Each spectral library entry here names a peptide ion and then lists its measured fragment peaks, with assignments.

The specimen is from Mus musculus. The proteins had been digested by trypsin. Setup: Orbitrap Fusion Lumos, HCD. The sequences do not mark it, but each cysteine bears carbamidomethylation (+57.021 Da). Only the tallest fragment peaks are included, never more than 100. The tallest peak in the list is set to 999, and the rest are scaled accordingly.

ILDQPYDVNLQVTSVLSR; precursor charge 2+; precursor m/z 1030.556
120.081,57 124.228,57
128.201,77 136.074,65 [Y immonium]
162.714,80 173.488,999
173.507,352 175.118,132 [y1]
188.300,88 199.180,268 [a2]
210.023,92 214.119,89 [internal VN]
227.175,371 [b2] 244.091,125 [internal DQ]
305.489,87 342.203,178 [b3]
357.178,110 [internal LDQ] 359.230,163
375.236,216 [y3] 376.150,172 [internal PYD]
470.262,152 [b4] 475.215,106
561.333,127 [y5] 655.475,95
662.384,306 [y6] 728.768,97
761.458,286 [y7] 762.445,110
795.928,293 [y14 2+] 850.958,163 [y15-H2O 2+]
889.505,377 [y8] 1002.591,210 [y9]
1116.645,326 [y10] 1139.025,111
1215.714,193 [y11] 1330.737,195 [y12]
1430.527,113 1493.744,134
1590.859,325 [y14]
P(correct): 0.99

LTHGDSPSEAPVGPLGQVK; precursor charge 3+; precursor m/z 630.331
129.102,29 [y1-H2O] 130.086,24 [y1-NH3]
141.102,19 [internal AP-CO] 147.112,75 [y1]
155.080,18 [internal GP] 157.096,19 [internal VG]
159.091,30 169.097,27 [internal AP]
169.133,331 173.490,94
183.149,25 185.092,30 [internal SP]
197.128,151 [b2-H2O] 199.071,26
201.086,18 [internal EA] 210.025,40
246.181,25 [y2] 254.149,103 [internal PVG]
268.165,19 [internal APV] 296.123,20 [internal PSE-H2O]
310.113,25 [internal HGD] 314.135,21 [internal PSE]
321.202,73 [y6 2+] 340.672,27
345.667,19 [b7-H2O 2+] 352.198,43 [b3]
354.669,54 [b7 2+] 366.180,23
375.678,21 382.152,18
385.172,29 [internal PSEA] 389.180,81 [b8-H2O 2+]
396.225,34 [internal PLGQ] 397.153,37
398.184,37 [b8 2+] 404.241,21
404.743,28 431.262,132 [y4]
436.219,24 436.291,20
439.702,29 444.698,25
445.199,30 447.775,480 [y9 2+]
453.248,36 453.702,192 [b9-H2O 2+]
462.707,129 [b9 2+] 466.222,24
483.294,49 [y10 2+] 489.219,96 [b10-H2O 2+]
495.293,44 [internal PLGQV] 498.224,100 [b10 2+]
502.230,21 507.297,18
524.246,68 [b5] 535.290,32
538.248,19 544.345,57 [y5]
546.754,46 [b11 2+] 552.312,48
593.269,88 [b6-H2O] 602.292,79
611.279,212 [b6] 641.399,415 [y6]
649.367,52 664.286,20
680.411,27 681.392,31 [y7-NH3]
682.299,26 690.323,20 [b7-H2O]
698.311,23 698.421,999 [y7]
708.329,30 [b7] 710.277,28
715.864,21 748.437,70
777.355,154 [b8-H2O] 781.318,60
791.356,25 793.319,26
795.364,101 [b8] 797.490,300 [y8]
804.439,17 809.368,20
811.330,24 866.386,21
876.537,24 877.524,27
882.351,31 894.542,819 [y9]
896.383,20 897.408,25
906.396,98 [b9-H2O] 924.407,352 [b9]
926.391,19 949.446,20
965.583,70 [y10] 967.452,74 [a10]
977.429,115 [b10-H2O] 995.444,560 [b10]
P(correct): 0.99